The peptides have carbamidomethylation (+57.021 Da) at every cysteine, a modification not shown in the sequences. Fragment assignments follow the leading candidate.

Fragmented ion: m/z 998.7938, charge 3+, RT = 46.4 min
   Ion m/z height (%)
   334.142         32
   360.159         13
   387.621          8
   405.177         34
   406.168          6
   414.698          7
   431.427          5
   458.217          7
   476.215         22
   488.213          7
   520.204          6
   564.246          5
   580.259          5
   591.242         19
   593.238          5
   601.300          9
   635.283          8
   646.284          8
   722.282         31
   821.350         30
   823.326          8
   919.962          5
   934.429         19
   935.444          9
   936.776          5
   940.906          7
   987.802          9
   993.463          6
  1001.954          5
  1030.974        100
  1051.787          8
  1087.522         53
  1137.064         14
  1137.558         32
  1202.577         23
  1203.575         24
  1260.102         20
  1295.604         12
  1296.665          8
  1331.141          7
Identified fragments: 1030.974 y(17)++, 1087.522 y(18)++, 1137.064 y(19)++, 1202.577 y(20)++, 1260.102 y(21)++, 1295.604 y(22)++, 1331.141 y(23)++, 936.776 y(24)+++, 334.142 b(3), 405.177 b(4), 476.215 b(5), 591.242 b(6), 722.282 b(7), 821.350 b(8), 934.429 b(9), 601.300 y(5)-NH3, 1137.558 y(19)++ M+1
Interpretation: DAFAADMVLPDSFDAREQWPNCPTIK
Confidence: 90%
Alternative assignments: nothing close
Modifications: only the fixed ones | Chemical formula: C132H196N34O42S2 | Theoretical neutral mass: 2993.3688 Da | Precursor error: -3.1 ppm | Explained intensity: 72% | Bond coverage: 8 of 25 | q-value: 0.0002 | Order not fixed by the main ion series: D1-A2, P10-K26

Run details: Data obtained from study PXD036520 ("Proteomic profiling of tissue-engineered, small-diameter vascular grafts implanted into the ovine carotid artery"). The sample was taken from Ovis aries. Protein digestion was performed with trypsin. The mass spectrometer was timsTOF Pro.